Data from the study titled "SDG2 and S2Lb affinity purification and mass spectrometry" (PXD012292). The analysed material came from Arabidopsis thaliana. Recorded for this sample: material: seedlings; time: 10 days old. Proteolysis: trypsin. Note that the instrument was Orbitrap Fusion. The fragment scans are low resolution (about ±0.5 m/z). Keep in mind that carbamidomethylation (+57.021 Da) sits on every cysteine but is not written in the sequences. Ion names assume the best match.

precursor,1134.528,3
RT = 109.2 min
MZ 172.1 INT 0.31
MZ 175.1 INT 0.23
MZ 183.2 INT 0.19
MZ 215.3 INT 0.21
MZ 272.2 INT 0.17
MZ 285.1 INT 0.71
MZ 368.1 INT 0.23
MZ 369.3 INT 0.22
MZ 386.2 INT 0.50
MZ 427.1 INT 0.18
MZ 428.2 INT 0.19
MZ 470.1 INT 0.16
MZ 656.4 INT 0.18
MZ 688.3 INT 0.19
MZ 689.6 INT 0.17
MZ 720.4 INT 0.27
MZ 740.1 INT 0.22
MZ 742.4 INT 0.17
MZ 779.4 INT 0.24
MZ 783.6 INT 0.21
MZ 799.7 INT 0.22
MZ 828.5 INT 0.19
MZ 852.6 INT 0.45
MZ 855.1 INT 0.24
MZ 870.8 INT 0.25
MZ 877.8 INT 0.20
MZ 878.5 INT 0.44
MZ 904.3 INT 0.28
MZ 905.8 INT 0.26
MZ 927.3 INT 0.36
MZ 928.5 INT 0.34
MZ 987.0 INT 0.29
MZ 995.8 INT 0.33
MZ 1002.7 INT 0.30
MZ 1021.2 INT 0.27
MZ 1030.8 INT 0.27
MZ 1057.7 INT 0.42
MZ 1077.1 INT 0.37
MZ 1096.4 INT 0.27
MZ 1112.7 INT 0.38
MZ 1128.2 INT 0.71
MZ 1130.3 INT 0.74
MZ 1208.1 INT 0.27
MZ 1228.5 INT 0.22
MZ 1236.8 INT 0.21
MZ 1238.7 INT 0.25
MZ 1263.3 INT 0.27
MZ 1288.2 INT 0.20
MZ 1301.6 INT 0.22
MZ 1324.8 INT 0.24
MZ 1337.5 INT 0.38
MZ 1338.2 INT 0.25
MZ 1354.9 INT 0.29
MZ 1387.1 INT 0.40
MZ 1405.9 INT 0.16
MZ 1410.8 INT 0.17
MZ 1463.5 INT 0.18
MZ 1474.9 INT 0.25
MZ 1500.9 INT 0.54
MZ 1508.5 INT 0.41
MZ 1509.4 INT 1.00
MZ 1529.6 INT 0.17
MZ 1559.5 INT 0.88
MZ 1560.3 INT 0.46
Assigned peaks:
- 175.1: y1 +R
- 1301.6: y11
- 1529.6: y13 +DL
- 877.8: y15++ +PQ
- 1337.5: y22++
- 1387.1: y23++ +V
- 1508.5: y25++ +PF
- 1559.5: y26++ +T
- 172.1: b2 +NG
- 285.1: b3 +I
- 386.2: b4 +T
- 368.1: b4-H2O
Suggested sequence: NGITPFVTVFHW[+31.9898]DTPQDLEDEYGGFLSER
Estimated probability: 0.35
Could also be: none
Neutral mass: 3400.562 Da